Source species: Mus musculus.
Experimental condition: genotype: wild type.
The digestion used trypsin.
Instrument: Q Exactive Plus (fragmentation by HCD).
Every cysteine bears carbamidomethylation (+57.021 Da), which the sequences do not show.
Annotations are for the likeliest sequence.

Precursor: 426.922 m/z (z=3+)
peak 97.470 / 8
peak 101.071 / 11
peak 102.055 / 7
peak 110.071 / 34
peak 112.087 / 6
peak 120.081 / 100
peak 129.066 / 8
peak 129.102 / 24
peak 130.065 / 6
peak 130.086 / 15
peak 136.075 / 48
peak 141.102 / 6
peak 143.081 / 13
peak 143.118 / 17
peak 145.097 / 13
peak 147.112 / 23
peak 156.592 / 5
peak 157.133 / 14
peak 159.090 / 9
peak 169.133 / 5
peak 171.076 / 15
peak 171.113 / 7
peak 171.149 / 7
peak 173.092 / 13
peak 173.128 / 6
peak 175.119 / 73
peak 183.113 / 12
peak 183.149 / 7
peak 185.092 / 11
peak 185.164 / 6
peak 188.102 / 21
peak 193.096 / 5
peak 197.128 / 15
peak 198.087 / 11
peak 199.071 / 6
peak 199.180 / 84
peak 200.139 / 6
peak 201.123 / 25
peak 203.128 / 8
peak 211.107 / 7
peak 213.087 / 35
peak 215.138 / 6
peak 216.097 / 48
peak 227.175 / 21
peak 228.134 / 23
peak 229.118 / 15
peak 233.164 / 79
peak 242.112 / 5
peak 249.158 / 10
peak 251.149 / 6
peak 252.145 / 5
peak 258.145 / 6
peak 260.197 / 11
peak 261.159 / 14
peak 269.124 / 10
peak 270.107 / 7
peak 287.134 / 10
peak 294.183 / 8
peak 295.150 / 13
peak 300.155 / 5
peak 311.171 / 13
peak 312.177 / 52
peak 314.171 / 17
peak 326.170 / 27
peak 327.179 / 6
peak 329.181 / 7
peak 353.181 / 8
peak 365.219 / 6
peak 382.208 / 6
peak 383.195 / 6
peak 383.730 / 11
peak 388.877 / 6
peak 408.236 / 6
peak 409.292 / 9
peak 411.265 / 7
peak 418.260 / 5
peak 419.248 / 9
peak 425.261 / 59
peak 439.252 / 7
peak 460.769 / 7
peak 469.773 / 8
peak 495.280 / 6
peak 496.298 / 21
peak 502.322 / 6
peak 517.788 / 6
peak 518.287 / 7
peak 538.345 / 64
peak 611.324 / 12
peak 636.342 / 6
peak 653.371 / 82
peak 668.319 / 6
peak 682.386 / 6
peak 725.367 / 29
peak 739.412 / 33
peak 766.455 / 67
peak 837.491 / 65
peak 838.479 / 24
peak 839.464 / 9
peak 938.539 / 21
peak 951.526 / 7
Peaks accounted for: {"110.071": "H immonium", "112.087": "R-NH3 immonium", "156.592": "y2 2+", "175.119": "y1", "199.180": "a2", "227.175": "b2", "269.124": "int. NTA-H2O", "287.134": "int. NTA", "295.150": "y2-NH3", "300.155": "int. ALD", "311.171": "int. LNT-H2O", "312.177": "y2", "329.181": "int. LNT", "383.730": "y6 2+", "408.236": "y3-NH3", "419.248": "y7 2+", "425.261": "y3", "460.769": "y8-H2O 2+", "469.773": "y8 2+", "517.788": "y9-H2O 2+", "518.287": "y9-H2O 2+ isotope", "538.345": "y4", "636.342": "y5-NH3", "653.371": "y5", "766.455": "y6", "837.491": "y7", "938.539": "y8"}
Top hit: ILNTALDLLHR - 99%
Elemental formula: C57H99N17O16; Calculated monoisotopic mass: 1277.7456 Da; Intensity explained: 42%; Backbone bonds with an ion: 9 of 10; Peptide ends: one end was not made by the enzyme; Residues the ladder does not order: none